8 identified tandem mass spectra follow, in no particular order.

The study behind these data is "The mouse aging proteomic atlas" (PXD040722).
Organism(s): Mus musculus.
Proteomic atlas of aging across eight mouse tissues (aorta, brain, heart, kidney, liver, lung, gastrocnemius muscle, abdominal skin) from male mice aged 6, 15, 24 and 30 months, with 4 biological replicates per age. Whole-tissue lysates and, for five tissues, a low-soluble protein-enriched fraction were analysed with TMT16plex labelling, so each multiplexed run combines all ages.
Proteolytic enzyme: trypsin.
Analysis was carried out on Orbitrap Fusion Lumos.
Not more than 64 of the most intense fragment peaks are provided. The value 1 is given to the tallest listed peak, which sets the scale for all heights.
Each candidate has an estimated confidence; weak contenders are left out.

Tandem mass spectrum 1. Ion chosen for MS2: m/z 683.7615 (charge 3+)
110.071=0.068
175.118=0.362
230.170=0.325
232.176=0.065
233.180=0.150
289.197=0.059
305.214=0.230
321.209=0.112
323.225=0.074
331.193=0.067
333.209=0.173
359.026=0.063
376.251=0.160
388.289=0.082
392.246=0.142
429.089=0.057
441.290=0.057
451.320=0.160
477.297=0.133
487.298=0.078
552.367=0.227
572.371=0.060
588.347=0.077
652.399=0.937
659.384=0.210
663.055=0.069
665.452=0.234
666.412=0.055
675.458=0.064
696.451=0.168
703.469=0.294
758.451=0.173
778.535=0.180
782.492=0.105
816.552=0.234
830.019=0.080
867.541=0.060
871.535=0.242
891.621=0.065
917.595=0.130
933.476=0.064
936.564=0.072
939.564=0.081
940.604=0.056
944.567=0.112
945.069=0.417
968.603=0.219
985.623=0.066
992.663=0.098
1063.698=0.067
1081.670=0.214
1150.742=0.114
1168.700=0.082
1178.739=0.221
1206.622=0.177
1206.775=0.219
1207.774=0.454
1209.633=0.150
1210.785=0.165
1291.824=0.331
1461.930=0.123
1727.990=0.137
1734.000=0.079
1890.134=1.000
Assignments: 175.118 [y1 +R] | 487.298 [y5] | 588.347 [y6 +T] | 659.384 [y7 +A] | 758.451 [y8 +V] | 871.535 [y9 +L] | 1081.670 [y11 +PI] | 1168.700 [y12 +S] | 392.246 [b1 +(+304.21)-S] | 441.290 [b3(2+) +GK(+304.21)] | 968.603 [b4 +S] | 1178.739 [b6 +PI] | 1291.824 [b7 +L] | 1461.930 [b9 +VA] | 940.604 [a4] | 1150.742 [a6] | 305.214 [whole tag]
Candidate: (+304.21)-SGK(+304.21)SPILVATAVAAR
Probability: 99%
Molecular formula: C79[13C]14H163N21[15N]4O25
Precursor mass error: +1.2 ppm
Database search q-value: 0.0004

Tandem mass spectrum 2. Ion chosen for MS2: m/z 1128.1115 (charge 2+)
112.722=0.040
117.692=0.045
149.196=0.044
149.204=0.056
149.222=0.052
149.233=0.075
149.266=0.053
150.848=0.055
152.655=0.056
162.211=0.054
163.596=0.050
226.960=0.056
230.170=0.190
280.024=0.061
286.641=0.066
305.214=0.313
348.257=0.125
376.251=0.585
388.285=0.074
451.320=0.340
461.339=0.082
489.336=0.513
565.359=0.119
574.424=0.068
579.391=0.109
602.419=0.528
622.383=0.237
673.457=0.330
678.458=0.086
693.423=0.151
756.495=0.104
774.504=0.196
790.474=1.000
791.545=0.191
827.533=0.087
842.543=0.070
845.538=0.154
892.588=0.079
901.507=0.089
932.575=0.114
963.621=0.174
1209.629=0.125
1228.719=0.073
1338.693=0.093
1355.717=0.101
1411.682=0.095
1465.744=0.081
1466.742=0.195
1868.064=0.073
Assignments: 451.320 [y1 +K[+304.2071]] | 565.359 [y2 +N] | 622.383 [y3 +G] | 693.423 [y4 +A] | 790.474 [y5 +P] | 376.251 [b1 +[+304.2071]-A] | 489.336 [b2 +L] | 602.419 [b3 +L] | 673.457 [b4 +A] | 774.504 [b5 +T] | 845.538 [b6 +A] | 932.575 [b7 +S] | 1209.629 [b9 +QC[+45.9877]] | 1465.744 [b11 +QQ] | 901.507 [y6-17] | 756.495 [b5-18] | 827.533 [b6-18] | 348.257 [a1] | 461.339 [a2] | 574.424 [a3] | 305.214 [whole tag]
Candidate: [+304.2071]-ALLATASQC[+45.9877]QQPAGNK[+304.2071]
Probability: 90%
Protein: Adenylyl cyclase-associated protein 1 (Cap1, P40124)
Location: 84-99

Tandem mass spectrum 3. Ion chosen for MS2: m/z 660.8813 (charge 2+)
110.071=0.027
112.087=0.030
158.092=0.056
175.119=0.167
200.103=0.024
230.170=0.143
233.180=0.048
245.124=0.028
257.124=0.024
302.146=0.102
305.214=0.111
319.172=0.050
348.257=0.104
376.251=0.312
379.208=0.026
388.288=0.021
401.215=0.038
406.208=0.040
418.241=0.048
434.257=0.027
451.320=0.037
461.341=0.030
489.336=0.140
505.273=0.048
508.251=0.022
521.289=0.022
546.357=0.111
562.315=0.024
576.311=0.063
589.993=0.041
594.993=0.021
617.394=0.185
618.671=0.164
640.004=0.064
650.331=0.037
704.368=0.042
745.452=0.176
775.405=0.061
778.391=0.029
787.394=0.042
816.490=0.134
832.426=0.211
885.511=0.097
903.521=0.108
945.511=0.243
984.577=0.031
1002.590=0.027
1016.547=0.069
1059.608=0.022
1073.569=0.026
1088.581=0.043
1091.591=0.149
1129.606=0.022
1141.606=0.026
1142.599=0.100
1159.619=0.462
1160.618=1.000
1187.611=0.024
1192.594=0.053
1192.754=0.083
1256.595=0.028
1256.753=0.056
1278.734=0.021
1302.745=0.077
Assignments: 175.119 [y1 +R] | 319.172 [y3 +GS] | 418.241 [y4 +V] | 505.273 [y5 +S] | 576.311 [y6 +A] | 704.368 [y7 +Q] | 775.405 [y8 +A] | 832.426 [y9 +G] | 945.511 [y10 +L] | 376.251 [b1 +(+304.21)-A] | 489.336 [b2 +L] | 546.357 [b3 +G] | 617.394 [b4 +A] | 745.452 [b5 +Q] | 816.490 [b6 +A] | 903.521 [b7 +S] | 1002.590 [b8 +V] | 1059.608 [b9 +G] | 158.092 [y1-17] | 245.124 [y2-17] | 302.146 [y3-17] | 401.215 [y4-17] | 885.511 [b7-18] | 984.577 [b8-18] | 348.257 [a1] | 461.341 [a2] | 200.103 [int AQ] | 257.124 [int GAQ] | 112.087 [imm R-17] | 305.214 [whole tag]
Candidate: (+304.21)-ALGAQASVGSR
Probability: 99%
Molecular formula: C49[13C]7H98N16[15N]2O18
Precursor mass error: -0.1 ppm
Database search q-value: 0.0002
Protein: BRISC and BRCA1-A complex member 1 (Babam1, Q3UI43)
Location: 42-52

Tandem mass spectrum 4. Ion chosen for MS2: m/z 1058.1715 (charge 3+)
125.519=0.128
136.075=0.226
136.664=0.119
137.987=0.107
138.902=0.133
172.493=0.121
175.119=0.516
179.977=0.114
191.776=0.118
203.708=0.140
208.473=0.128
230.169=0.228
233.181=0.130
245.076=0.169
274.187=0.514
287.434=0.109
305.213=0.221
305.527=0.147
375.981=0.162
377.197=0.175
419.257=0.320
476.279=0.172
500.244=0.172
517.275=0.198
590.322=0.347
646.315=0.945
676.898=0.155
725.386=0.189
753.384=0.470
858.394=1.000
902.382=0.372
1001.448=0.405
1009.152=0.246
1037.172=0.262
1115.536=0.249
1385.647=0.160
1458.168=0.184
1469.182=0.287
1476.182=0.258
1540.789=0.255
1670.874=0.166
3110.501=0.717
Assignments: 175.119 [y1 +R] | 274.187 [y2 +V] | 517.275 [y4 +NE] | 646.315 [y5 +E] | 858.394 [y7 +PD] | 1540.789 [y10 +SYK[+304.2071]] | 419.257 [b1 +[+304.2071]-N] | 476.279 [b2 +G] | 590.322 [b3 +N] | 753.384 [b4 +Y] | 902.382 [b5 +C[+45.9877]] | 1001.448 [b6 +V] | 1385.647 [b18(2+)] | 500.244 [y4-17] | 725.386 [a4] | 245.076 [int DE] | 136.075 [imm Y] | 305.213 [whole tag]
Candidate: [+304.2071]-NGNYC[+45.9877]VLQM[+15.9949]DQSYK[+304.2071]PDENEVR
Probability: 90%
Protein: Bifunctional purine biosynthesis protein ATIC (Atic, Q9CWJ9)
Location: 359-379

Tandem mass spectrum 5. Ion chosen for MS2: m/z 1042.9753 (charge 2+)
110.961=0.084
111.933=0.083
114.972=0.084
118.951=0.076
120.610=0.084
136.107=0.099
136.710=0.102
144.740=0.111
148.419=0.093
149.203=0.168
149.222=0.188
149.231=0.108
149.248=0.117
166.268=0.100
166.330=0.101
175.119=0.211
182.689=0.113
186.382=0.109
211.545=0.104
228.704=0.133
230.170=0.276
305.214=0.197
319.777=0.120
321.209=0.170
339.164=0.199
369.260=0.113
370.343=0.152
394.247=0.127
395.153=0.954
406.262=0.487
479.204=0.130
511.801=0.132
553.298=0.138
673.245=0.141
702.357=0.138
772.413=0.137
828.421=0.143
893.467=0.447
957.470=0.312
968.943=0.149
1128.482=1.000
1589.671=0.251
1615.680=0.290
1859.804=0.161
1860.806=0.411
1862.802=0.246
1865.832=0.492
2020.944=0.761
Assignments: 175.119 [y1 +R] | 395.153 [y3 +AC[+45.9877]] | 673.245 [y5 +YD] | 1128.482 [y10] | 406.262 [b1 +[+304.2071]-T] | 553.298 [b2 +M[+15.9949]] | 828.421 [b4 +QF] | 957.470 [b5 +E] | 1615.680 [y14-64] | 893.467 [b5-64] | 305.214 [whole tag]
Candidate: [+304.2071]-TM[+15.9949]QFEPSTAVYDAC[+45.9877]R
Probability: 90%
Protein: Talin-2 (Tln2, Q71LX4)
Location: 18-32

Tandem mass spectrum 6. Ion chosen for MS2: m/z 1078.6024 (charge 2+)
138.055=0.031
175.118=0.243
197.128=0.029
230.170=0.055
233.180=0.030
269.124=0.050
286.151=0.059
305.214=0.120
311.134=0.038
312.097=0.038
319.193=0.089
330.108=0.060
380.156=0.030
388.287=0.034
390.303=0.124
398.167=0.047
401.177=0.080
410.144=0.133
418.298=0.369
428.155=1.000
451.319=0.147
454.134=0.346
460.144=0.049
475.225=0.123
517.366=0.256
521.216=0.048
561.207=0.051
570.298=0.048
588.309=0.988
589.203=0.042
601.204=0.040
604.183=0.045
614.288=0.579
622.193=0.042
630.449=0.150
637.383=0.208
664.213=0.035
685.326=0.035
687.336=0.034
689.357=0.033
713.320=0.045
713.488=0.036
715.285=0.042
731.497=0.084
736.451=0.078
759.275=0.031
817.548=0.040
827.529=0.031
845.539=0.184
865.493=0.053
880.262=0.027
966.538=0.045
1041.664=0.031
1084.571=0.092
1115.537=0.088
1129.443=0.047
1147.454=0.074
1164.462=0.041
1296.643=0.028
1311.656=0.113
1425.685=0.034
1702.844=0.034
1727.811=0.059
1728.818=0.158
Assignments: 451.319 [y1 +K[+304.2071]] | 637.383 [y3 +GE] | 736.451 [y4 +V] | 865.493 [y5 +E] | 966.538 [y6 +T] | 1115.537 [y7 +C[+45.9877]] | 1311.656 [y9 +PV] | 418.298 [b1 +[+304.2071]-I] | 517.366 [b2 +V] | 630.449 [b3 +L] | 731.497 [b4 +T] | 845.539 [b5 +N] | 1041.664 [b7 +PV] | 713.488 [b4-18] | 827.529 [b5-18] | 390.303 [a1] | 817.548 [a5] | 305.214 [whole tag]
Candidate: [+304.2071]-IVLTNPVC[+45.9877]TEVGEK[+304.2071]
Probability: 90%

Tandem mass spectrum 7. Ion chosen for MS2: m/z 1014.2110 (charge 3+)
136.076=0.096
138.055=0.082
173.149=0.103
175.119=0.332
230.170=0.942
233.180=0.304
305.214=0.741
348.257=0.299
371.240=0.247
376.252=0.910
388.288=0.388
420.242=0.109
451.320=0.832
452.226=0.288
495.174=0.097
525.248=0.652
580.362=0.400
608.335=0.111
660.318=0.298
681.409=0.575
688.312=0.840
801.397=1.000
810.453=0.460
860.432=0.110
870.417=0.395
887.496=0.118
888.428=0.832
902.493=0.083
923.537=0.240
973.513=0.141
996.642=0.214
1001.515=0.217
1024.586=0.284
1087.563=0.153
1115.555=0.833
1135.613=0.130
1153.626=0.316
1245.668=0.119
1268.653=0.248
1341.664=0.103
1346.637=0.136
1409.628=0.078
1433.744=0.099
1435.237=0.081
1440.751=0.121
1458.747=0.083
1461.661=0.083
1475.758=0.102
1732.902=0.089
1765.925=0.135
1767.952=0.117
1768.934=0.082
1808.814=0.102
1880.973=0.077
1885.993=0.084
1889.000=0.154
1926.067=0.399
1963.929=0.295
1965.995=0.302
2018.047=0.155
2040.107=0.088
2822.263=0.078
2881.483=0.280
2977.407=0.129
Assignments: 451.320 [y1 +K[+304.2071]] | 580.362 [y2 +E] | 681.409 [y3 +T] | 810.453 [y4 +E] | 923.537 [y5 +L] | 1024.586 [y6 +T] | 1153.626 [y7 +E] | 1268.653 [y8 +D] | 1926.067 [y11 +PQK[+304.2071]] | 2040.107 [y12 +N] | 376.252 [b1 +[+304.2071]-A] | 525.248 [b2 +C[+45.9877]] | 688.312 [b3 +Y] | 801.397 [b4 +L] | 888.428 [b5 +S] | 1001.515 [b6 +I] | 1115.555 [b7 +N] | 1135.613 [y7-18] | 870.417 [b5-18] | 348.257 [a1] | 660.318 [a3] | 860.432 [a5] | 973.513 [a6] | 1087.563 [a7] | 902.493 [int PQK[+304.2071]DE] | 136.076 [imm Y] | 305.214 [whole tag]
Candidate: [+304.2071]-AC[+45.9877]YLSINPQK[+304.2071]DETLETEK[+304.2071]
Probability: 90%
Protein: Alpha-centractin (Actr1a, P61164)
Location: 221-238

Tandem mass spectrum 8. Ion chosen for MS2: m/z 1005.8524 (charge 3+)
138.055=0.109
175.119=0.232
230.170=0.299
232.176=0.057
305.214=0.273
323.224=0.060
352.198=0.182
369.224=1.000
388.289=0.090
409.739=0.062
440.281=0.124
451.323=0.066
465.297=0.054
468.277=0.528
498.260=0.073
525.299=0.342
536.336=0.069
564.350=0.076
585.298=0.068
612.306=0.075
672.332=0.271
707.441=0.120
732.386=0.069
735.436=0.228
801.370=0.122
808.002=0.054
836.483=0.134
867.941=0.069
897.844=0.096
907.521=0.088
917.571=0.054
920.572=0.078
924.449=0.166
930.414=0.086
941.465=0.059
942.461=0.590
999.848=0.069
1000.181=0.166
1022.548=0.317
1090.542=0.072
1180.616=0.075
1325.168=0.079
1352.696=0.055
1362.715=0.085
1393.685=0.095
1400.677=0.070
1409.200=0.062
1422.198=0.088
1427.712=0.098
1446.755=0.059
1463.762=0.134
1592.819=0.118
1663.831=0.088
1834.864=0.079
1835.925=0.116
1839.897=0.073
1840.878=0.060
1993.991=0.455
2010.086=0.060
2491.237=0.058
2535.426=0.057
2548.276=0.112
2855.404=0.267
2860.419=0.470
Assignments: 175.119 [y1 +R] | 369.224 [y3 +PP] | 498.260 [y4 +E] | 585.298 [y5 +S] | 672.332 [y6 +S] | 801.370 [y7 +E] | 930.414 [y8 +E] | 1362.715 [y9 +K(+304.21)] | 1463.762 [y10 +T] | 732.386 [y10(2+)] | 1592.819 [y11 +E] | 1663.831 [y12 +A] | 867.941 [y13(2+) +A] | 1835.925 [y14 +T] | 1993.991 [y16 +GT] | 1090.542 [y18(2+) +AD] | 2491.237 [y21 +PLT] | 2548.276 [y22 +G] | 468.277 [b1 +(+304.21)-Y] | 525.299 [b2 +G] | 735.436 [b4 +PL] | 836.483 [b5 +T] | 907.521 [b6 +A] | 1022.548 [b7 +D] | 1180.616 [b9 +GT] | 1352.696 [b11 +TA] | 352.198 [y3-17] | 440.281 [a1] | 707.441 [a4] | 999.848 [precursor-18(3+)] | 1000.181 [precursor-17(3+)] | 305.214 [whole tag]
Candidate: (+304.21)-YGPLTADGTTAAETK(+304.21)EESSEPPR
Probability: 99%
Molecular formula: C117[13C]14H209N29[15N]4O47
Precursor mass error: +0.8 ppm
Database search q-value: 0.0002